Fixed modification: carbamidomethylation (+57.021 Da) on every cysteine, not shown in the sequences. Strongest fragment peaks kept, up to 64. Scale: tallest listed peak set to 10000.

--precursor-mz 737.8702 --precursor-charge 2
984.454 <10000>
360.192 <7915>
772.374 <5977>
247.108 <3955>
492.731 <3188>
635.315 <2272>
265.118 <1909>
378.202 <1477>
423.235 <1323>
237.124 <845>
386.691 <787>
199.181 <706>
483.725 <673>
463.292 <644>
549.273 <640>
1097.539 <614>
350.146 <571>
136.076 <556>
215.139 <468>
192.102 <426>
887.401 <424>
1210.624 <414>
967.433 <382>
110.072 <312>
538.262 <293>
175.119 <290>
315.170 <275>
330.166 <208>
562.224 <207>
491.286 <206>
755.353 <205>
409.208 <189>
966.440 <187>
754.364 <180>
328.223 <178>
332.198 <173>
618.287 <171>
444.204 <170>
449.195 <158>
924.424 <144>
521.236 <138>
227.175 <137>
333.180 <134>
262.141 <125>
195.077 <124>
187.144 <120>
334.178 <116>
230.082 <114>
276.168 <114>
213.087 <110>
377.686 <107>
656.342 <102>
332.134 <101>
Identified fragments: 175.12 = y1, 276.17 = y2, 423.24 = y3, 538.26 = y4, 635.32 = y5, 772.37 = y6, 386.69 = y6++, 887.40 = y7, 444.20 = y7++, 984.45 = y8, 492.73 = y8++, 1097.54 = y9, 549.27 = y9++, 1210.62 = y10, 656.34 = y11++, 265.12 = b2, 378.20 = b3, 491.29 = b4, 521.24 = y4-NH3, 618.29 = y5-NH3, 754.36 = y6-H2O, 755.35 = y6-NH3, 377.69 = y6-H2O++, 966.44 = y8-H2O, 967.43 = y8-NH3, 483.73 = y8-H2O++, 247.11 = b2-H2O, 360.19 = b3-H2O, 237.12 = a2, 463.29 = a4, 187.14 = int. TL-CO, 199.18 = int. LI-CO, 213.09 = int. PD, 215.14 = int. TL, 227.18 = int. LI, 328.22 = int. TLI, 350.15 = int. PDH, 562.22 = int. PDHPD, 110.07 = immonium H, 136.08 = immonium Y
Peptide call: YTLIPDHPDFTR (99%)
Modifications: none | Formula: C68H99N17O20 | Calculated monoisotopic mass: 1473.7252 Da | Precursor error: +0.4 ppm | Backbone bonds with an ion: 11 of 11 | Order not shown by the fragments: none

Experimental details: Experimental condition: run type: standard. Tandem mass spectra were obtained by HCD. Origin: chemical peptide synthesis.